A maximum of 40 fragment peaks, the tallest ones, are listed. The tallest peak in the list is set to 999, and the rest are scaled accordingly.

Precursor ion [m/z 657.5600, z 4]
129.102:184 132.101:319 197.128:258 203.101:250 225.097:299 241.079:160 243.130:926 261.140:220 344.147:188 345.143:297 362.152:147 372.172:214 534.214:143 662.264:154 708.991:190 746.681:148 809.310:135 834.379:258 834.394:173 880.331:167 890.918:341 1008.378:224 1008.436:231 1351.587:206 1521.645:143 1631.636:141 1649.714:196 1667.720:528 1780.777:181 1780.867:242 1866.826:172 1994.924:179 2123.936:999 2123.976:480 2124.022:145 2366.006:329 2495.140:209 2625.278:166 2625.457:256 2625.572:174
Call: SHHGDQM[+15.9949]AQKSQSTQISQELEEL
Assignment confidence: almost certain
Runners-up: none found
Calculated mass: 2626.1929 Da; Precursor error: +6.8 ppm; Intensity explained: 54%; Protein: Low affinity immunoglobulin epsilon Fc receptor (FCER2, P06734); Position in protein: 73-95; Species: Homo sapiens; Order not shown by the fragments: S1-H2, G4-D5, K10-Q12, S13-Q15, S17-E19
Explained peaks:
129.102 184 unknown
132.101 319 y1
197.128 258 unknown
203.101 250 unknown
225.097 299 b2
241.079 160 unknown
243.130 926 y2-18
261.140 220 y2
344.147 188 b3-18
345.143 297 internal SQE
362.152 147 b3
372.172 214 y3-18
534.214 143 b5
662.264 154 b6
708.991 190 b19(3+)
746.681 148 b20(3+)
809.310 135 b7
834.379 258 b15(2+)
834.394 173 unknown
880.331 167 b8
890.918 341 b16(2+)
1008.378 224 b9
1008.436 231 unknown
1351.587 206 b12
1521.645 143 b14-18
1631.636 141 unknown
1649.714 196 b15-18
1667.720 528 b15
1780.777 181 b16
1780.867 242 unknown
1866.826 172 unknown
1994.924 179 unknown
2123.936 999 unknown
2123.976 480 unknown
2124.022 145 unknown
2366.006 329 unknown
2495.140 209 unknown
2625.278 166 unknown
2625.457 256 unknown
2625.572 174 unknown

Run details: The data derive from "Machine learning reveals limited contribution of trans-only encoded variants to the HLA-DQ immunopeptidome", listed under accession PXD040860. Species: Homo sapiens. Recorded for this sample: run type: fraction series; strain: IHW09060; material: HLA-homozygous B lymphoblastoid cells; medium: RPMI with 15% fetal bovine serum and sodium pyruvate; extract: HLA-DQ-bound peptides (SPVL3 antibody affinity eluate); fraction: RP-HPLC fraction 22. Take into account that no protease digestion was applied to these peptides. Spectra from TripleTOF 5600.